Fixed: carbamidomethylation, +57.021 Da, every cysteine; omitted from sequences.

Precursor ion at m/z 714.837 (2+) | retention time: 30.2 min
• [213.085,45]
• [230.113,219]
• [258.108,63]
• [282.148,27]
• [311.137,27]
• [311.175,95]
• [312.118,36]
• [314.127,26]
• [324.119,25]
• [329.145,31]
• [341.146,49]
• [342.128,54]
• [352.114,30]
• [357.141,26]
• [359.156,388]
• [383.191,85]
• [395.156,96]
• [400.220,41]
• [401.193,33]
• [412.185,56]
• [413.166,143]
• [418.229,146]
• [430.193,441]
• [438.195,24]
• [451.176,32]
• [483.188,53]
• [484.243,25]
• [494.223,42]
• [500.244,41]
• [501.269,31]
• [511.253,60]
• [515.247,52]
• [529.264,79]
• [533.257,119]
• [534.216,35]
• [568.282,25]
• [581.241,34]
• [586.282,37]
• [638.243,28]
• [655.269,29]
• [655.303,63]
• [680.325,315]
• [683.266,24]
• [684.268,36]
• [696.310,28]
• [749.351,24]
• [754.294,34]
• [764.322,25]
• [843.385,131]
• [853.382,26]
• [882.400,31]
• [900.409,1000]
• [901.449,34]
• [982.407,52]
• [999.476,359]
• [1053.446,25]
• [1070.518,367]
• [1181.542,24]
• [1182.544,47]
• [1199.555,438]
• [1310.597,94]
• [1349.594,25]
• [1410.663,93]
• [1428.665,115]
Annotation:
mz,ion
213.09,b(2)-17
230.11,b(2)
258.11,QE internal
311.14,YF internal
329.15,QEA internal
341.15,b(3)-18
342.13,b(3)-17
359.16,b(3)
400.22,y(4)-18
412.19,b(4)-18
413.17,b(4)-17
418.23,y(4)
430.19,b(4)
483.19,GYFD internal
500.24,y(9)^2+
501.27,a(5)
511.25,b(5)-18
515.25,y(5)-18
529.26,b(5)
533.26,y(5)
586.28,b(6)
655.30,y(12)-18^2+
680.33,y(6)
749.35,b(7)
843.39,y(7)
882.40,y(8)-18
900.41,y(8)
999.48,y(9)
1070.52,y(10)
1181.54,y(11)-18
1182.54,y(11)-17
1199.56,y(11)
1310.60,y(12)-17
1428.67,precursor
Best candidate: TQEAVGYFDEAAK
Match confidence: confident
PTMs: none
Intensity explained: 82%
Protein: Conserved hypothetical membrane protein (CCNA_01724, A0A0H3C8N5)
Organism: Caulobacter vibrioides
Order taken from the database: T1-Q2, E10-K13

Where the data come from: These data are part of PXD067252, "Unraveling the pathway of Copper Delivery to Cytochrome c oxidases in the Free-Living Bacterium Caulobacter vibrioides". The sample originates from Caulobacter vibrioides NA1000. The sample: strain: NA1000; material: whole cells. Protease used: trypsin. Spectra from timsTOF Pro.